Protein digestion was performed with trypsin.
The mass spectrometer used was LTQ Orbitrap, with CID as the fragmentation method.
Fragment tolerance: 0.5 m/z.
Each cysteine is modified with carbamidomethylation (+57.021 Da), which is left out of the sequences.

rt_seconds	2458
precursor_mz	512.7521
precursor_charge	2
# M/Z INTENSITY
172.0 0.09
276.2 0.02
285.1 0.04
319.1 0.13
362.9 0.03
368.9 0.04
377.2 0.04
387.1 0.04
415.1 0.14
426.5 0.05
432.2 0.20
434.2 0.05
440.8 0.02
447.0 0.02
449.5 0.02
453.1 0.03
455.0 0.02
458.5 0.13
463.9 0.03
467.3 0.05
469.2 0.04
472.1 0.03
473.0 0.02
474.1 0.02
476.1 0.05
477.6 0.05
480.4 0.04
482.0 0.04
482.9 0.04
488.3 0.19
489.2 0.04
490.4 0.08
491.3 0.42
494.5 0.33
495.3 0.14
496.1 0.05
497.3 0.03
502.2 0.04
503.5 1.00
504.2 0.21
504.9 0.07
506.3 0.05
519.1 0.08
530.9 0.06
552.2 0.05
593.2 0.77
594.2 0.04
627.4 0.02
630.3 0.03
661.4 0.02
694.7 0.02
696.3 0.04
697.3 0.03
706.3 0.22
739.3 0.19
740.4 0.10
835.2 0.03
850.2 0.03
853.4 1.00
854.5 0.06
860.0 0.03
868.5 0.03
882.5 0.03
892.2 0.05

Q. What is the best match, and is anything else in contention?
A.
  (+43.01)-QFLSETEK: strong

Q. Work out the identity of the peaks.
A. 172.0 (b1), 276.2 (y2), 319.1 (b2), 377.2 (y3), 415.1 (b3-NH3), 432.2 (b3), 502.2 (b4-NH3), 503.5 (precursor-H2O++), 593.2 (y5), 594.2 (y5 iso1), 630.3 (b5-H2O), 706.3 (y6), 853.4 (y7), 854.5 (y7 iso1)